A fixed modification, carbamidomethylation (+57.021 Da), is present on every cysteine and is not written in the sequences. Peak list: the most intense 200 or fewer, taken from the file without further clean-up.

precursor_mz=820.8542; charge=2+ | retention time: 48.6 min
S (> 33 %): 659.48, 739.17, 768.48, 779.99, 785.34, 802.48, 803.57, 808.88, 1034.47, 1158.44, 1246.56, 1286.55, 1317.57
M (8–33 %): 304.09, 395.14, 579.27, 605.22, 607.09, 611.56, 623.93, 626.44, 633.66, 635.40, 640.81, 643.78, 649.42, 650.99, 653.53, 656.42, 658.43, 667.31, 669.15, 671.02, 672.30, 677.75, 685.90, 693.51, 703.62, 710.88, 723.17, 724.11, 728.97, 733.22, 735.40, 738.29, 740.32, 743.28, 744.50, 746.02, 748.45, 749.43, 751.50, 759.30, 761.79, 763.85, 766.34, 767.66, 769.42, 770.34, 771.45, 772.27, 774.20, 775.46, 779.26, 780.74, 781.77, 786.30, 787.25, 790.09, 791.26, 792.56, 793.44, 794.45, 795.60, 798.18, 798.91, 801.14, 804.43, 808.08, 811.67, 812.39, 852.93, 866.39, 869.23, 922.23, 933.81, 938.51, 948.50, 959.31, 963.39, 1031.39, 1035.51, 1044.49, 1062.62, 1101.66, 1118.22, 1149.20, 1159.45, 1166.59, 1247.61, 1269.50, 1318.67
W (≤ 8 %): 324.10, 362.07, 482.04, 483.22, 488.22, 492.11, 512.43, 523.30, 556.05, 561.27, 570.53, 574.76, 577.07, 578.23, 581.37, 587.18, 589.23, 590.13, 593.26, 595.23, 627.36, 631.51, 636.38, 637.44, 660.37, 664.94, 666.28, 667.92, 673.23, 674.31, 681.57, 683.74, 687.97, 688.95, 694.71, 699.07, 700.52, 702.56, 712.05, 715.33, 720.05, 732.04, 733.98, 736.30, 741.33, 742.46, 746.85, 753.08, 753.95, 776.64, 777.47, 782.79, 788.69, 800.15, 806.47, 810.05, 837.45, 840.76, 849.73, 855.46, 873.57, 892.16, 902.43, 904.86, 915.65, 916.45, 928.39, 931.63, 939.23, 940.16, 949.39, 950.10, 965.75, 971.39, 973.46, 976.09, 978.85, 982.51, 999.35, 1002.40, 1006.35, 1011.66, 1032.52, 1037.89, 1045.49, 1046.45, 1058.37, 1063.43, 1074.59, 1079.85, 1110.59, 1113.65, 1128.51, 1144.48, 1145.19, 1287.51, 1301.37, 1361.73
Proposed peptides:
  YCAPDPEGDLGAGYR - high
PTMs: only the fixed ones
Formula: C70H101N19O25S
Calculated mass: 1639.6937 Da
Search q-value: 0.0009
Neutral mass: 1639.694 Da
What each peak is: 1246.56 y12 | 659.48 y13++ | 1034.47 y10 | 739.17 y14++ | 1317.57 y13 | 1247.61 y12 iso1 | 395.14 b3 or y3 | 1035.51 y10 iso1 | 751.50 y7 | 1318.67 y13 iso1 | 623.93 y12++ | 607.09 b5 | 324.10 b2 | 492.11 b4 | 589.23 b5-H2O | 636.38 y6 | 523.30 y5

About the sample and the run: Protease used: trypsin. Fragmentation was done with CID. MS2 resolution: low (0.5 m/z tolerance).